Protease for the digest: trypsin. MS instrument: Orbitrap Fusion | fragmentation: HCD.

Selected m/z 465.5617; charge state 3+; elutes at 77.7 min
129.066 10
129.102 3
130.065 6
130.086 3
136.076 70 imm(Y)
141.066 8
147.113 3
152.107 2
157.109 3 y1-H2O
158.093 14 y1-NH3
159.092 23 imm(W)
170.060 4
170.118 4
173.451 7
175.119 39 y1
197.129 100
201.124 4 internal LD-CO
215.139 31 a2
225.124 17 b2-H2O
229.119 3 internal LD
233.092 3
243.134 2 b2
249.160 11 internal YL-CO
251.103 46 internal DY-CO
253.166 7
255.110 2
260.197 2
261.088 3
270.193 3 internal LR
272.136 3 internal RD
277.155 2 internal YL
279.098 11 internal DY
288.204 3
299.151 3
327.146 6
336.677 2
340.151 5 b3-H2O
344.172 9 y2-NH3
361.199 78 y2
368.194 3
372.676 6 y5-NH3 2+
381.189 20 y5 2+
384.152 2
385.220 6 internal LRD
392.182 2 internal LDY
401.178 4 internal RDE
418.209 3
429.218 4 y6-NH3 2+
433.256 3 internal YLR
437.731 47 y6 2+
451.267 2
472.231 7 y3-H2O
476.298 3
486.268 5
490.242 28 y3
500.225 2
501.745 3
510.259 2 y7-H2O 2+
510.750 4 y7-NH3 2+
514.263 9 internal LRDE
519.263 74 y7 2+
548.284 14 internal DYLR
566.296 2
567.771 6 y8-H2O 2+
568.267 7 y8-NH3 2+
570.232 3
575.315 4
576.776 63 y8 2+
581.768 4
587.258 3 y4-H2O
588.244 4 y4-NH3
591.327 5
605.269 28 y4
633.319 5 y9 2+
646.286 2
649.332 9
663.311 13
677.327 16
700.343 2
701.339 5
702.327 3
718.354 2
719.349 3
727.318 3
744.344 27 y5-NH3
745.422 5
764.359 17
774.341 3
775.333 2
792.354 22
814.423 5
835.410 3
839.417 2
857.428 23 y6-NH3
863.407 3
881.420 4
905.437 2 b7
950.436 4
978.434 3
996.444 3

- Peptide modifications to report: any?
  No, none to report.

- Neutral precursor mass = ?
  Evaluating 3 × (m/z − 1.00728) gives 1393.663 Da.

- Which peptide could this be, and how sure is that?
  ELDYLRDEWR
Est. probability: 0.99
Alternatives: none